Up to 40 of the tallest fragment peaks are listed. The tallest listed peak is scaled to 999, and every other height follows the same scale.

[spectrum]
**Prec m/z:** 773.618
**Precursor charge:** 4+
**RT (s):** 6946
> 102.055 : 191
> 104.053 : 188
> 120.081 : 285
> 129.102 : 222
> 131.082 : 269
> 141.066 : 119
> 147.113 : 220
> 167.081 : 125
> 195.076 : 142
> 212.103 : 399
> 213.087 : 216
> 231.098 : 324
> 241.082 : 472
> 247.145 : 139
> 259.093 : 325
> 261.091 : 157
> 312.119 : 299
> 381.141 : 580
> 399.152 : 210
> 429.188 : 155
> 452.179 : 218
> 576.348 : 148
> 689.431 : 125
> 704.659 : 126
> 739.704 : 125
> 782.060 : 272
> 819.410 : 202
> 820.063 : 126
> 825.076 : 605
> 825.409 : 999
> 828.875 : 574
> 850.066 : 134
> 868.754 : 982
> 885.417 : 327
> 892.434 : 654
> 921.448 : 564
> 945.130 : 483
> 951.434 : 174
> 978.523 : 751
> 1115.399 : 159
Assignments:
mz,ion
102.055,a1
104.053,Imm-M
129.102,y1-18
147.113,y1
231.098,a2
241.082,b2-18
259.093,b2
261.091,int(ME)
312.119,b3-18
399.152,b4-18
782.060,y19^3
825.076,y20^3
825.409,y20^3 iso1
868.754,y21^3
892.434,y22^3
921.448,y23^3
945.130,y24^3
Match: EEASAMEEEMALAEEQLRARRQEQEK, probability 90%
Elemental formula: C124H207N39O49S2 | Share of listed intensity explained: 56% | Bonds covered: 7 of 25 | Protein: Pre-mRNA-splicing factor ATP-dependent RNA helicase PRP16 (DHX38, Q92620) | Location: 1167-1192 | Species: Homo sapiens | Observed mass: 3090.443 Da

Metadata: This one is from Homo sapiens. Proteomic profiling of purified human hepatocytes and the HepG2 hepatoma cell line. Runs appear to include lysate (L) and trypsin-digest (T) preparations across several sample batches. The protease here was trypsin. Peptide fragmentation: HCD.